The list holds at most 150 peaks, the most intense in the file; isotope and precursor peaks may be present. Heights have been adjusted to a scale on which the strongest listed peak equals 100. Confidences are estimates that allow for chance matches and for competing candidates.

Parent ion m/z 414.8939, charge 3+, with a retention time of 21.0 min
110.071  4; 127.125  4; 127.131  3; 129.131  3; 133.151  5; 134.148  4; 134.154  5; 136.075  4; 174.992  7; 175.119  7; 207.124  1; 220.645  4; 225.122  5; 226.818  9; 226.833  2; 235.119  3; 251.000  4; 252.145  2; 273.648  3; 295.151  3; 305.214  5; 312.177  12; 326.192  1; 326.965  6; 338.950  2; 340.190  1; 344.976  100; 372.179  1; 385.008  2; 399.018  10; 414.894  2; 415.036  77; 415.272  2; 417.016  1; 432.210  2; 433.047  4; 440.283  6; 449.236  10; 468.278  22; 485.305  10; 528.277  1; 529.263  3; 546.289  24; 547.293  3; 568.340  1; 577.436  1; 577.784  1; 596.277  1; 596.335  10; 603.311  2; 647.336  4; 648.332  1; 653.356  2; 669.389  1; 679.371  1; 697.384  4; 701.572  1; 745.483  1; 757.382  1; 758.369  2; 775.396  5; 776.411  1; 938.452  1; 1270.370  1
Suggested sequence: [TMTpro]-YQTPHHR - almost certain
Molecular formula: C49[13C]7H84N16[15N]2O14
Theoretical neutral mass: 1241.6590 Da
Explained intensity: 41%
Fragment matches: 110.071 imm H, 127.125 reporter ion, 127.131 reporter ion, 129.131 reporter ion, 133.151 reporter ion, 134.148 reporter ion, 134.154 reporter ion, 136.075 imm Y, 175.119 y1, 207.124 internal-PH-CO, 225.122 y3^2, 235.119 internal-PH, 273.648 y4^2, 295.151 y2-NH3, 305.214 cleaved tag, 312.177 y2, 372.179 internal-PHH, 414.894 p^3, 432.210 y3-NH3, 440.283 a1, 449.236 y3, 468.278 b1, 528.277 y4-H2O, 529.263 y4-NH3, 546.289 y4, 547.293 y4 M+1, 568.340 a2, 596.335 b2, 647.336 y5, 669.389 a3, 679.371 b3-H2O, 697.384 b3, 757.382 y6-H2O, 758.369 y6-NH3, 775.396 y6

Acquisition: Enzyme: trypsin. Instrument used: Orbitrap Fusion Lumos.